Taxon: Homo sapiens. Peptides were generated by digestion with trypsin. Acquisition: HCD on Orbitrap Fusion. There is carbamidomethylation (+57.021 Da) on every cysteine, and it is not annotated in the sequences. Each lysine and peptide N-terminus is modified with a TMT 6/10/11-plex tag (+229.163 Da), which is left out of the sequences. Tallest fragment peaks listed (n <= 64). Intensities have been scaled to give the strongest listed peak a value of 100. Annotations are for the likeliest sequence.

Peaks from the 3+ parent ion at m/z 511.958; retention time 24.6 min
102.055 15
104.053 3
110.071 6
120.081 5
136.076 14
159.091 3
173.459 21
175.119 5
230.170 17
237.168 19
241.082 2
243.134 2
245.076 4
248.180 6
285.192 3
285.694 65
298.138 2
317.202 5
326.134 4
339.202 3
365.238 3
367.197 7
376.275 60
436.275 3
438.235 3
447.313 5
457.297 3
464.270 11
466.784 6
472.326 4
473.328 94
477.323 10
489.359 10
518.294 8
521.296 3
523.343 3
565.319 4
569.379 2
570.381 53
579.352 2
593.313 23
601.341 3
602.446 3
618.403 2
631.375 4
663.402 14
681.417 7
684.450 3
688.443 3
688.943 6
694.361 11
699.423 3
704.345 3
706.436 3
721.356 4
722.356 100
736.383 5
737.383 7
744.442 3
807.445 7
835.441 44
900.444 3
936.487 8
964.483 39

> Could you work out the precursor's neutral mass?
Evaluating 3 × (m/z − 1.00728) gives 1532.852 Da.

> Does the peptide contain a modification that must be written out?
No modifications to list.

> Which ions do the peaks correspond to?
102.055 = Imm-E; 120.081 = Imm-F; 230.170 = tag ion; 237.168 = y2^2+; 243.134 = int EL; 285.694 = y3^2+; 317.202 = b1; 376.275 = y1; 436.275 = a2; 464.270 = b2; 473.328 = y2; 565.319 = a3; 570.381 = y3; 593.313 = b3; 681.417 = y4-H2O; 694.361 = a4; 699.423 = y4; 704.345 = b4-H2O; 722.356 = b4; 807.445 = a5; 835.441 = b5; 936.487 = a6; 964.483 = b6

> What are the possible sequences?
* SFEELEPPK | 0.99

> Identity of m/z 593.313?
m/z 593.313 represents b3, namely the first 3 residues (SFE), charge 1+.

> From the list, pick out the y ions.
y1, y2, y3 and y4.

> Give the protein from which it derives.
Phosphorylase b kinase regulatory subunit beta (PHKB, Q93100), residues 684 to 692.

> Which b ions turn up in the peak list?
b1, b2, b3, b4, b5 and b6.